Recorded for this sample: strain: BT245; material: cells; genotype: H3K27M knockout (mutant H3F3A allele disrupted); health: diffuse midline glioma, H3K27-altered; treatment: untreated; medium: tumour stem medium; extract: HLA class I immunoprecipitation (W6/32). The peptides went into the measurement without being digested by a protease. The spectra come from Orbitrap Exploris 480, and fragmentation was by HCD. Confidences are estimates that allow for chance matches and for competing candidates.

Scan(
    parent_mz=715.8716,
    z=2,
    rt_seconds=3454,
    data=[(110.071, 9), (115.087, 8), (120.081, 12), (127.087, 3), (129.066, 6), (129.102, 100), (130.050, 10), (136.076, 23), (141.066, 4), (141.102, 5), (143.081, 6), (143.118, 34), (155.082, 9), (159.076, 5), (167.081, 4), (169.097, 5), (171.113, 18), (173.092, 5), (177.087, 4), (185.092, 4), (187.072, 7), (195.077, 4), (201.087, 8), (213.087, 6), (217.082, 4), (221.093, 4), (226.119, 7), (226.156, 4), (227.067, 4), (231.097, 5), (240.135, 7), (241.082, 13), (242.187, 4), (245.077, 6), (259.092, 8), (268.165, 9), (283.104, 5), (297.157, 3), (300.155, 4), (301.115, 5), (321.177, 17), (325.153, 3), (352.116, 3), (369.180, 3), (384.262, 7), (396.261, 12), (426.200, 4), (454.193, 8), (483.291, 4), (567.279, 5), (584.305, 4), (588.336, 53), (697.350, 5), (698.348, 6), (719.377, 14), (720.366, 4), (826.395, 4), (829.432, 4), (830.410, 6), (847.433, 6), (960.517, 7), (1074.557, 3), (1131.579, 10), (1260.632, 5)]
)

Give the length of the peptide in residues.
Residue count: 14.

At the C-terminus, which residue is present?
S, that is, serine.

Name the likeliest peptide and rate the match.
GLEGNLQMPGIKSS 99%

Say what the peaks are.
{"a2+": 143.118, "b2+": 171.113, "int(PGI)": 268.165, "int(EGN-H2O)": 283.104, "b3+": 300.155, "int(EGN)": 301.115, "y3+": 321.177, "int(PGIK)": 396.261, "b5-NH3+": 454.193, "int(PGIKS)": 483.291, "b6-NH3+": 567.279, "b6+": 584.305, "y6+": 588.336, "y7+": 719.377, "y8-H2O+": 829.432, "y8-NH3+": 830.410, "y8+": 847.433, "y9+": 960.517, "y10+": 1074.557, "y11+": 1131.579, "y12+": 1260.632}

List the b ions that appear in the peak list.
b2, b3 and b6.